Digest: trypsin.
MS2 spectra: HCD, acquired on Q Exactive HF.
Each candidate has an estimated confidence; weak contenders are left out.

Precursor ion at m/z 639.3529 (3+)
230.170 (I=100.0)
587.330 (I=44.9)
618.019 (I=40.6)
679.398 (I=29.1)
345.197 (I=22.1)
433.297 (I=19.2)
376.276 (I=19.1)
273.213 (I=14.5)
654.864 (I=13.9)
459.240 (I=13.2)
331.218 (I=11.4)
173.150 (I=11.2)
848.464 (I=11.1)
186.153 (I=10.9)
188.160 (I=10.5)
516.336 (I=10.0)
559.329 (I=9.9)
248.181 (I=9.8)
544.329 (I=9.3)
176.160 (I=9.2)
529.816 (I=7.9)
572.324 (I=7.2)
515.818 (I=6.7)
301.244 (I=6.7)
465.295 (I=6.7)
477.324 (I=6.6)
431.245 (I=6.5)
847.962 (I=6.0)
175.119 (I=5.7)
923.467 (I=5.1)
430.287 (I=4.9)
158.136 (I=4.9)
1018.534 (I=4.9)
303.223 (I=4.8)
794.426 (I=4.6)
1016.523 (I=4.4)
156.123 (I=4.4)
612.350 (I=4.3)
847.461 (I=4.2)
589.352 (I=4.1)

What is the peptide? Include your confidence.
#1 (+229.16)-DNIK(+229.16)EDYM(+15.99)GK(+229.16), high

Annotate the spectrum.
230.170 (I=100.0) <intact tag>
587.330 (I=44.9) <b6++>
618.019 (I=40.6) <precursor-CH4SO+++>
679.398 (I=29.1) <y4-CH4SO>
345.197 (I=22.1) <b1>
433.297 (I=19.2) <y2>
376.276 (I=19.1) <y1>
273.213 (I=14.5) <?>
654.864 (I=13.9) <?>
459.240 (I=13.2) <b2>
331.218 (I=11.4) <?>
173.150 (I=11.2) <?>
848.464 (I=11.1) <?>
186.153 (I=10.9) <?>
188.160 (I=10.5) <?>
516.336 (I=10.0) <y3-CH4SO>
559.329 (I=9.9) <?>
248.181 (I=9.8) <?>
544.329 (I=9.3) <a3>
176.160 (I=9.2) <?>
529.816 (I=7.9) <b5++>
572.324 (I=7.2) <b3>
515.818 (I=6.7) <?>
301.244 (I=6.7) <?>
465.295 (I=6.7) <b4++>
477.324 (I=6.6) <?>
431.245 (I=6.5) <a2>
847.962 (I=6.0) <?>
175.119 (I=5.7) <?>
923.467 (I=5.1) <y6-CH4SO>
430.287 (I=4.9) <?>
158.136 (I=4.9) <?>
1018.534 (I=4.9) <?>
303.223 (I=4.8) <?>
794.426 (I=4.6) <y5-CH4SO>
1016.523 (I=4.4) <?>
156.123 (I=4.4) <?>
612.350 (I=4.3) <?>
847.461 (I=4.2) <?>
589.352 (I=4.1) <?>

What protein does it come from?
phosphopyruvate hydratase (EMIHUDRAFT_420746, R1DW82), residues 103 to 112 (other genes whose proteins hold it: 1).

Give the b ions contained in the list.
b1, b2, b3, b4, b5 and b6.

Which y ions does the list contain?
y1 and y2.

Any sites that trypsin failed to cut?
1 (after K4).